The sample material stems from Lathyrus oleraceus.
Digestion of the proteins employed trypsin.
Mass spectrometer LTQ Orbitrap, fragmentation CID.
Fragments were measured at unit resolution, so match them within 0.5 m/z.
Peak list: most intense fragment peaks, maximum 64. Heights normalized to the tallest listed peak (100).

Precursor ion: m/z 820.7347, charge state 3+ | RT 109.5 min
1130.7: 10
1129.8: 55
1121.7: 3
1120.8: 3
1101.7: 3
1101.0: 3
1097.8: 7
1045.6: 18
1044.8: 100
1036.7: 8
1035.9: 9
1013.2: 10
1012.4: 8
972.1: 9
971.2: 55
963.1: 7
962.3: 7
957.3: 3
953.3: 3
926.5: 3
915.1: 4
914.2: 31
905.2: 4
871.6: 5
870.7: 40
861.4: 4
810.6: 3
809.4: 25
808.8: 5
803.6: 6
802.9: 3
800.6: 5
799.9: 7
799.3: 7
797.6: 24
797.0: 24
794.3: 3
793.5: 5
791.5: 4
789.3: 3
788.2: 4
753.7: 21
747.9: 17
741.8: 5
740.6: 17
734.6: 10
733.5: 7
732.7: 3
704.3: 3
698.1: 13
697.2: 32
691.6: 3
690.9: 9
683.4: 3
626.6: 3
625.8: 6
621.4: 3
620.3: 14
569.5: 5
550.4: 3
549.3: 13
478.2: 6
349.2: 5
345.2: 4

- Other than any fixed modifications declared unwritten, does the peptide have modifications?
  Yes; oxidation on M5.

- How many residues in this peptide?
  22 residues in total.

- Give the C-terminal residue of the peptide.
  The residue is arginine (R).

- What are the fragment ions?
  {"349.2": "y3", "478.2": "y4", "549.3": "y5", "620.3": "y6", "733.5": "y7", "861.4": "y8", "625.8": "y11++", "683.4": "y12++", "740.6": "y13++", "797.0": "y14++", "870.7": "y15++", "914.2": "y16++", "971.2": "y17++", "1044.8": "y18++", "697.2": "y18+++", "734.6": "y19+++", "1129.8": "y20++", "753.7": "y20+++", "550.4": "y5 iso1", "621.4": "y6 iso1"}

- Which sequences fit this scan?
  AMGIM[Oxidation]NSFINDIFEKLAAESSR
Confidence: 95%

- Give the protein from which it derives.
  Histone H2B (KIW84_052169, A0A9D4WP72, Pisum sativum), residues 135 to 156; the same sequence is also encoded elsewhere (other genes: 12).

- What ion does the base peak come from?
  The ion at m/z 1044.8 is y18++, corresponding to the last 18 residues (MNSFINDIFEKLAAESSR), charge 2+.

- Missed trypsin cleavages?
  Total missed: 1 (after K15).